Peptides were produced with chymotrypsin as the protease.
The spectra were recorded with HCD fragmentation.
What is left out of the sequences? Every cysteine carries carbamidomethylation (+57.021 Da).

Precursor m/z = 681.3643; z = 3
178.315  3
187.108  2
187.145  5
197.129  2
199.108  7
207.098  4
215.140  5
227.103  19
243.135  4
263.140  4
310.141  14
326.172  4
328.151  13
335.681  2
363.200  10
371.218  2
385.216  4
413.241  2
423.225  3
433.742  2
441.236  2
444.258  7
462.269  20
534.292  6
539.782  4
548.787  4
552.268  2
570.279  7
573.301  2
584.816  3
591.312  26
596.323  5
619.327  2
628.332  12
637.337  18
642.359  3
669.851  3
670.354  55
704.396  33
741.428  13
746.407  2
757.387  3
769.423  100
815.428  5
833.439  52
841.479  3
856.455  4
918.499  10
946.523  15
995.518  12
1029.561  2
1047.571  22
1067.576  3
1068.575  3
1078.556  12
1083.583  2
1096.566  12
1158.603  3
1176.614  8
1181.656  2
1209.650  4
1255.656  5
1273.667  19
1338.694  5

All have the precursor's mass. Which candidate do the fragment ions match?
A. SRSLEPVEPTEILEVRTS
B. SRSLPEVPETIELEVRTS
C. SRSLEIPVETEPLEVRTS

Option B.

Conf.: very high
Peaks accounted for: int(TI-CO) 187.145, int(VP) 197.129, int(PE-CO) 199.108, y2 207.098, int(TI) 215.140, int(PE) 227.103, int(IE) 243.135, int(PET-H2O) 310.141, int(PEV) 326.172, int(PET) 328.151, b6^2+ 335.681, y3 363.200, b7^2+ 385.216, int(PEVP) 423.225, b8^2+ 433.742, int(PETI) 441.236, b4 444.258, y4 462.269, b10-H2O^2+ 539.782, b10^2+ 548.787, int(PEVPE) 552.268, int(PETIE) 570.279, y5-H2O 573.301, y5 591.312, b11-H2O^2+ 596.323, y11-H2O^2+ 628.332, y11^2+ 637.337, a6 642.359, b12^2+ 669.851, b6 670.354, y6 704.396, a7 741.428, b7 769.423, y7-H2O 815.428, y7 833.439, y15^2+ 856.455, b16^2+ 918.499, y8 946.523, b9 995.518, y9-H2O 1029.561, y9 1047.571, a10 1068.575, b10-H2O 1078.556, b10 1096.566, y10-H2O 1158.603, y10 1176.614, a11 1181.656, b11 1209.650, y11-H2O 1255.656, y11 1273.667, b12 1338.694